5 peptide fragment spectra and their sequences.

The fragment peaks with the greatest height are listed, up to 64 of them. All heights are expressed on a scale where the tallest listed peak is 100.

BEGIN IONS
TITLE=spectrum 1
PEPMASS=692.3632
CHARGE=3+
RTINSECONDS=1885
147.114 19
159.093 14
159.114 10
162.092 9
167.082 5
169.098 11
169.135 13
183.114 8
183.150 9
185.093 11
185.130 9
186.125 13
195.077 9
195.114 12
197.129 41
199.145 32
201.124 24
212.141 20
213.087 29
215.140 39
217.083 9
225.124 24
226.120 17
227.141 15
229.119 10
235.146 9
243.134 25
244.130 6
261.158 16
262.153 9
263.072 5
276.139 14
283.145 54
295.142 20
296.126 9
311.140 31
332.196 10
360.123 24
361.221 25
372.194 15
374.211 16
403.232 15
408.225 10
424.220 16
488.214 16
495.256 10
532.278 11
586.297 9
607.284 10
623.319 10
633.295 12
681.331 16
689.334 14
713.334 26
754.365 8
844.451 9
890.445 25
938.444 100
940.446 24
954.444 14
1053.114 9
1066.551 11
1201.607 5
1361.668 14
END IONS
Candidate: KM[Oxidation]EIDLKDLEAQIEAANK (0.90)
Calculated monoisotopic mass: 2074.0616 Da | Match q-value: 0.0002
Matched peaks:
y1: 147.114
b2-CH4SO: 212.141
y2-NH3: 244.130
y2: 261.158
b2: 276.139
y3: 332.196
y4: 403.232
b8++: 495.256
y5: 532.278
b5: 633.295
y8: 844.451
y11: 1201.607

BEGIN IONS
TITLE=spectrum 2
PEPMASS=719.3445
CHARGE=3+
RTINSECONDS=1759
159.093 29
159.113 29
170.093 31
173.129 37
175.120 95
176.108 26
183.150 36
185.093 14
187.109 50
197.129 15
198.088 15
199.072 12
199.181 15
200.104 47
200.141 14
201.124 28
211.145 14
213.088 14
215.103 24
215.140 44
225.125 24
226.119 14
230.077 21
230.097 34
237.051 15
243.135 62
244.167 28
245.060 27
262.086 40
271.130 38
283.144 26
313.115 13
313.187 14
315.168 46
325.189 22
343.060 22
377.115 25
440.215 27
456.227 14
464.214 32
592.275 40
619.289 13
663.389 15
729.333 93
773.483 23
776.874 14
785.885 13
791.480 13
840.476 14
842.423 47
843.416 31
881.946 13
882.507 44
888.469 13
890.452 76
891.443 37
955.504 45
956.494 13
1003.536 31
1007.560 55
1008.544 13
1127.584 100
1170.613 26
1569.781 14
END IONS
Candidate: NM[Oxidation]DPLNDNVATLLHQSSDR (0.99)
Calculated monoisotopic mass: 2154.9964 Da | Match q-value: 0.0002
Matched peaks:
y1: 175.120
b2-CH4SO: 198.088
b2-NH3: 245.060
b2: 262.086
b3-CH4SO: 313.115
PLN internal: 325.189
b3: 377.115
DPLN internal: 440.215
y4: 464.214
y5: 592.275
y6: 729.333
y14-NH3++: 776.874
y7: 842.423
y16-NH3++: 881.946
y16++: 890.452
y8: 955.504
y10: 1127.584
y14: 1569.781

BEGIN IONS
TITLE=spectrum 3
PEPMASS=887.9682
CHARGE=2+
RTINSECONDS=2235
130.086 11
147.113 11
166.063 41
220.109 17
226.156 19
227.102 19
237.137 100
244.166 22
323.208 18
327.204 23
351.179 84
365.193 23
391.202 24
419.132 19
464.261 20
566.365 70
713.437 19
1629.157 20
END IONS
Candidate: VHNLITDFLALM[Oxidation]PM[Oxidation]K (0.90)
Calculated monoisotopic mass: 1773.9157 Da | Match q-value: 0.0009
Matched peaks:
y1-NH3: 130.086
y1: 147.113
b2: 237.137
y3-CH4SO: 327.204
b3: 351.179
HNL internal: 365.193
y3: 391.202
b4: 464.261

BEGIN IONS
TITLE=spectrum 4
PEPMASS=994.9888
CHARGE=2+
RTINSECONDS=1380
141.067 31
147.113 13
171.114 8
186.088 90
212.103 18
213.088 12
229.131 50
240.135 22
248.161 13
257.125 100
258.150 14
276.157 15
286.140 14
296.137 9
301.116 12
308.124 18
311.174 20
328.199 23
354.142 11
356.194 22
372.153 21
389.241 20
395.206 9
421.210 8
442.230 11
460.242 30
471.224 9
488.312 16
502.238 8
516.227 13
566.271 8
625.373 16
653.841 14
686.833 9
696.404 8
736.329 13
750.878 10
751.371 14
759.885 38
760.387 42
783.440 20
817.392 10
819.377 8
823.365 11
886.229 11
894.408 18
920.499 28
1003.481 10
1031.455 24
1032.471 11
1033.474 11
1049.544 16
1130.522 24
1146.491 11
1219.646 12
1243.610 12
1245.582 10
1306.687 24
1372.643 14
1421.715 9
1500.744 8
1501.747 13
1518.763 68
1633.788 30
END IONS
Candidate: GGAAVDPDSGLEHSAHVLEK (0.99)
Calculated monoisotopic mass: 1987.9599 Da | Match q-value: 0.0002
Matched peaks:
y1: 147.113
AV internal: 171.114
b3: 186.088
DP internal: 213.088
a4: 229.131
b4: 257.125
y2: 276.157
AVD internal: 286.140
HSA internal: 296.137
a5: 328.199
EHS internal: 354.142
b5: 356.194
y3: 389.241
SAHV internal: 395.206
b6: 471.224
y4: 488.312
y5: 625.373
y12++: 653.841
y6: 696.404
y14-H2O++: 750.878
y14-NH3++: 751.371
y14++: 759.885
y14++ iso1: 760.387
y7: 783.440
y15++: 817.392
y8: 920.499
y9: 1049.544
y11: 1219.646
y12: 1306.687
y13: 1421.715
y14-H2O: 1500.744
y14-NH3: 1501.747
y14: 1518.763
y15: 1633.788

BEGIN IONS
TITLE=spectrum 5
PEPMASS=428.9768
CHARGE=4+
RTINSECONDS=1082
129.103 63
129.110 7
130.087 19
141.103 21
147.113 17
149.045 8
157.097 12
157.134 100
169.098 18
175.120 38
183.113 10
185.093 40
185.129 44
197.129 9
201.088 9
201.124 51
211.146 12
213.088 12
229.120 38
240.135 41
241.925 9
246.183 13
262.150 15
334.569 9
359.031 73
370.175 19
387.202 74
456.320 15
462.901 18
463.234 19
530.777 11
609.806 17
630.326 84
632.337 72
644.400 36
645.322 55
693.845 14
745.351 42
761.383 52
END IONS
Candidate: ALAAPAAEEKEEAREK (0.90)
Calculated monoisotopic mass: 1711.8741 Da | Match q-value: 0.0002
Matched peaks:
y1-H2O: 129.103
y1-NH3: 130.087
y1: 147.113
a2: 157.134
b2: 185.129
AAP internal: 240.135
y12+++: 462.901
y12+++ iso1: 463.234
y10++: 609.806
y5: 632.337
y11++: 645.322
y12++: 693.845
y6: 761.383

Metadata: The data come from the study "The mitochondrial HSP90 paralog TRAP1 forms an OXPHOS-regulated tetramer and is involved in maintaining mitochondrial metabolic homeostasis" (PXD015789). organism=Homo sapiens. Peptides were generated by digestion with trypsin. Spectra were acquired by HCD fragmentation; the instrument was Q Exactive.